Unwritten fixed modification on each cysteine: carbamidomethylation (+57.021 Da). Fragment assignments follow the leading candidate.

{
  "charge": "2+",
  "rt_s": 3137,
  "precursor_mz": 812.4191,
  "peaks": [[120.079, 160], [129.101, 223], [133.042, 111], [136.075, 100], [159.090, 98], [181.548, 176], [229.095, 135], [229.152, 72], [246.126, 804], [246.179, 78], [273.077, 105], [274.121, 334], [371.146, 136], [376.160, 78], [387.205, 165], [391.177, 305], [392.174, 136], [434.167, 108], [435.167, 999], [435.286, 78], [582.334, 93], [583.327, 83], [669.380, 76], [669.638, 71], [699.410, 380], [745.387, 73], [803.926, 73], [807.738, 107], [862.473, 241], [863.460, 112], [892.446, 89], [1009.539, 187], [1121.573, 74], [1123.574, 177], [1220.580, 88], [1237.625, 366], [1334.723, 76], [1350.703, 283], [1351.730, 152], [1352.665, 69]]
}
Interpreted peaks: 246.179 y2 +KV, 699.410 y6, 862.473 y7 +Y, 1009.539 y8 +F, 1123.574 y9 +N, 1237.625 y10 +N, 1350.703 y11 +L, 274.121 b2 +CL, 387.205 b3 +L, 229.152 y2-NH3, 133.042 a1, 246.126 a2, 376.160 int(NNF), 582.334 int(PREAK), 120.079 immonium F, 136.075 immonium Y
Top hit: CLLNNFYPREAKV
Certainty: secure, 99%
Lower-ranked matches: none close
Elemental formula: C73H114N20O20S | Precursor mass error: -0.2 ppm | Matched intensity: 50%

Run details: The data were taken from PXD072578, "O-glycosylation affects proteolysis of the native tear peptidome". The sample was obtained from Homo sapiens. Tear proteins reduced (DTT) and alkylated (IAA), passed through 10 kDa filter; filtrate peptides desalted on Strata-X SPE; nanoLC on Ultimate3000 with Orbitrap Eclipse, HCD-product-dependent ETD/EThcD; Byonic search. Conditions of this sample: material: tear fluid; extract: endogenous peptides (10 kDa filtrate). Sample preparation did not include digestion with a protease. Mass spectrometer Orbitrap Eclipse, fragmentation HCD.